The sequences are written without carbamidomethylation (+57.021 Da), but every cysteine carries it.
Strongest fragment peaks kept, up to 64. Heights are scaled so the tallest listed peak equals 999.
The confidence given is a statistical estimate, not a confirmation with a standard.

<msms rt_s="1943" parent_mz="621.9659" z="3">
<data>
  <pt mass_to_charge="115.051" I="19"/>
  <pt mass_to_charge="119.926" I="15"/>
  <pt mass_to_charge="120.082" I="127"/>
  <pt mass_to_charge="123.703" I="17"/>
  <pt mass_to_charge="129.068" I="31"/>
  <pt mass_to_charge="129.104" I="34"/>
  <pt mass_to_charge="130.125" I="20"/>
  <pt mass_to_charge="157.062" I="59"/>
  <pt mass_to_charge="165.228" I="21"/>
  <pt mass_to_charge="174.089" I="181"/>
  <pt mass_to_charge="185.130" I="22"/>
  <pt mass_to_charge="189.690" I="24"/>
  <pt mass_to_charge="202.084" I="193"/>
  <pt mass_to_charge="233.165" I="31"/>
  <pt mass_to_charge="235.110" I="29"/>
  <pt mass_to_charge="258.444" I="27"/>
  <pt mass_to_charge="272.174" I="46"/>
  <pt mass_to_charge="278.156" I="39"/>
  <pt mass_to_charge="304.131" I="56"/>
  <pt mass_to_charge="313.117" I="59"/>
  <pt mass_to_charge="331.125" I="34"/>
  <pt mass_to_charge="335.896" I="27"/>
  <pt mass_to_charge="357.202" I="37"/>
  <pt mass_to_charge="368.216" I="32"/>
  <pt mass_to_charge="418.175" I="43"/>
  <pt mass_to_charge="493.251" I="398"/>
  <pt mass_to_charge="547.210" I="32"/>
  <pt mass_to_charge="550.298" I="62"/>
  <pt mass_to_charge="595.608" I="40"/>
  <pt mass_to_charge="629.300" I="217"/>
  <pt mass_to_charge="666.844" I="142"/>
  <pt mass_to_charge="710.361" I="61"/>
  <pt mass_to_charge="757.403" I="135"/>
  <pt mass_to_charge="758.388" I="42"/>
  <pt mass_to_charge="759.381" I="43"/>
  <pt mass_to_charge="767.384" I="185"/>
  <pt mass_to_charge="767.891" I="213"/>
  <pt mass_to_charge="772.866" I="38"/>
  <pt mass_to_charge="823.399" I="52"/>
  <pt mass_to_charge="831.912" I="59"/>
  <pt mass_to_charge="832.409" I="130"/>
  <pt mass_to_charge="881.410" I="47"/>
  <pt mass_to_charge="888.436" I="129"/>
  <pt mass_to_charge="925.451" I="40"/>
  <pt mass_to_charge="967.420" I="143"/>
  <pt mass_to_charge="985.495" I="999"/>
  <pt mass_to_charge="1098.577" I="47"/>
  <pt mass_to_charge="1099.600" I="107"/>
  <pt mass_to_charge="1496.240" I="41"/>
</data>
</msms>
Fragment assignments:
- y(2), 272.174
- y(5), 629.300
- y(6), 757.403
- y(7), 888.436
- y(8), 985.495
- y(8)²⁺, 493.251
- y(9), 1098.577
- y(11)²⁺, 666.844
- y(12)²⁺, 710.361
- y(13)²⁺, 767.384
- y(14)²⁺, 831.912
- b(2), 202.084
- b(3), 331.125
- y(13)-H2O²⁺, 758.388
- y(14)-NH3²⁺, 823.399
- b(3)-H2O, 313.117
- a(2), 174.089
- SF internal, 235.110
- immonium F, 120.082
- y(13)²⁺+i, 767.891
Match: NSENSSFLPMKNENPR (99%)
Mods: none
Chemical formula: C77H122N24O28S
Mass error: +9.5 ppm
Cleavages seen: 10 of 15
Order not shown by the fragments: N1-S2, S6-F7, N12-N14, P15-R16

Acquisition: The sample was obtained from Homo sapiens. Cleaved with trypsin. Fragmentation = HCD.